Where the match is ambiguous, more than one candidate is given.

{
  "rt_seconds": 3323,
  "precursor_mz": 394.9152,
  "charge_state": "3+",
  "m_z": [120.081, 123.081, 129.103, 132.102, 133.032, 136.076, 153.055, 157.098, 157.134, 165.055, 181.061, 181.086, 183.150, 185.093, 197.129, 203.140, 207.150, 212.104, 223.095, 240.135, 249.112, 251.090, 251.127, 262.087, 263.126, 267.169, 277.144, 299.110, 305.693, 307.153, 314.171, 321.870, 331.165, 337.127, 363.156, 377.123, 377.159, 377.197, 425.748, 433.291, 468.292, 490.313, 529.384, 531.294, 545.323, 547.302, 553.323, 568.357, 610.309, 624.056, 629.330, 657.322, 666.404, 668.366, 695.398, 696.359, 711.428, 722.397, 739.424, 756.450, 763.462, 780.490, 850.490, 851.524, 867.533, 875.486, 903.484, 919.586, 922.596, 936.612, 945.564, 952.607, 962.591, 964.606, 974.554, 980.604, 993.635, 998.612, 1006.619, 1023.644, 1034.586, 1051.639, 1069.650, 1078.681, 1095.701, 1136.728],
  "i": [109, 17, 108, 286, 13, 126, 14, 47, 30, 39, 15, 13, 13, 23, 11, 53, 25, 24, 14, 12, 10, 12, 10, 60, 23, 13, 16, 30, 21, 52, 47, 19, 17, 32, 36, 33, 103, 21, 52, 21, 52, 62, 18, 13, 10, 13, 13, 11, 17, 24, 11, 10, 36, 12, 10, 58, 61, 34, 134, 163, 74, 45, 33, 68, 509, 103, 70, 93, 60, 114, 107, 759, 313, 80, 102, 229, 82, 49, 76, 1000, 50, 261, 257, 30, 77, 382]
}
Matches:
* SPLRREKLAL | tentative
* SPIRREKLAL | tentative
I/L variants: identical fragment masses.
Observed mass: 1181.724 Da
Fragment ions for the leading candidate: a9 at 1023.644, a8 at 952.607, b8-H2O at 962.591, y1 at 132.102, b9 at 1051.639, b8 at 980.604, b6 at 739.424, y9 at 1095.701, a6 at 711.428, y2 at 203.140, b7-NH3++ at 425.748, a2 at 157.098, internal-PLRREK at 780.490, b6-NH3 at 722.397, b7-NH3 at 850.490, y9-NH3 at 1078.681, b2 at 185.093, b5++ at 305.693

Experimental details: The sample was obtained from Homo sapiens. Recorded for this sample: material: lung tumor tissue; clinical group: non-small cell lung carcinoma; extract: MHC class I immunoprecipitation (W6/32), eluted peptides. Digestion protocol: none (no protease). For these measurements the instrument was orbitrap.